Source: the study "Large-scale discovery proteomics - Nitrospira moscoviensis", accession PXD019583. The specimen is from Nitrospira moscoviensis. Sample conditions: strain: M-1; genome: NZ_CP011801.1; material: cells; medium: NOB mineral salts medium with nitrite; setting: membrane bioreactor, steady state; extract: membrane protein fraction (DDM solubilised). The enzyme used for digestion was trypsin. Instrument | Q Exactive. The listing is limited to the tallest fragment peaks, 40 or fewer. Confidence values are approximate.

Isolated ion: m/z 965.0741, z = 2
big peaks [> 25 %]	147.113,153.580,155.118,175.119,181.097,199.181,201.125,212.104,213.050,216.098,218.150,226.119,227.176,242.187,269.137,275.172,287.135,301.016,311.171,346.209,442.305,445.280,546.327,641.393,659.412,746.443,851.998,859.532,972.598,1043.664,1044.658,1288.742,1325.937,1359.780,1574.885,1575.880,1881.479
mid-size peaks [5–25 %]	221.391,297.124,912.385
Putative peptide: ILKSQAGSTALISLTVAGAK (confidence 99%)
Modified residues: none
Chemical formula: C85H153N23O27
Monoisotopic mass: 1928.1306 Da
Precursor mass error: +1.6 ppm
Share of listed intensity explained: 70%
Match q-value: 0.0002
Order taken from the database: G7-T9
Ion assignments: y1 = 147.113, a2 = 199.181, y2-NH3 = 201.125, internal SQ = 216.098, y2 = 218.150, b2 = 227.176, internal LK = 242.187, y3 = 275.172, internal SQA = 287.135, y4 = 346.209, b4 = 442.305, y5 = 445.280, y6 = 546.327, b6 = 641.393, y7 = 659.412, y8 = 746.443, y18 2+ = 851.998, y9 = 859.532, y10 = 972.598, y11 = 1043.664, y14 = 1288.742, y15 = 1359.780, y17 = 1574.885, y17 M+1 = 1575.880